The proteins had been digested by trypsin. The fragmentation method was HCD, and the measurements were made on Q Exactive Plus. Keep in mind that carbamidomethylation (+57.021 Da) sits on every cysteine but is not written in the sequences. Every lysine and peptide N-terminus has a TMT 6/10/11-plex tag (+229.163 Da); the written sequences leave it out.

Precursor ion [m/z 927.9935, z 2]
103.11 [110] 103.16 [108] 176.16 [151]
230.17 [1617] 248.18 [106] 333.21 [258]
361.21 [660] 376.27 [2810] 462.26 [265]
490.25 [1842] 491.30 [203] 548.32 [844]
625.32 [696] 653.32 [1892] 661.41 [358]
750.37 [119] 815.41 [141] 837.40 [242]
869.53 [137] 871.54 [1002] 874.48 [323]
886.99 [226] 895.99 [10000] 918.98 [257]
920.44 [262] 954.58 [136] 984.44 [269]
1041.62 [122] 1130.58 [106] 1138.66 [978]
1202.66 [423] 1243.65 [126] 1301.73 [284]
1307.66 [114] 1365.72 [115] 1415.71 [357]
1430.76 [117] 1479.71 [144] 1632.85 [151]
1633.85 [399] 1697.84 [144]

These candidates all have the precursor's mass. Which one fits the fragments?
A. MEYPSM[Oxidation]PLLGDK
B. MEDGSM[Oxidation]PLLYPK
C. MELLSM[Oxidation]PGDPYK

Select A (MEYPSM[Oxidation]PLLGDK). Matching b and y ions: 15 for A, 5 for B and 5 for C.

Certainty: very strong, 99%
Assignments: 895.99 (prec-CH4SO++); 376.27 (y1+); 653.32 (b3+); 490.25 (b2+); 230.17 (intact tag); 871.54 (y6+); 1138.66 (y9-CH4SO+); 548.32 (y3+); 625.32 (a3+); 361.21 (b1+); 1202.66 (y9+); 661.41 (y4+); 1415.71 (b11-CH4SO+); 1301.73 (y10-CH4SO+); 984.44 (b6+); 462.26 (a2+); 920.44 (b6-CH4SO+); 333.21 (a1+); 918.98 (prec-H2O++); 837.40 (b5+); 491.30 (y2+); 1479.71 (b11+); 954.58 (y7-CH4SO+); 1243.65 (b9-CH4SO+); 750.37 (b4+); 1430.76 (y11-CH4SO+); 1365.72 (y10+); 1307.66 (b9+); 1130.58 (b8-CH4SO+)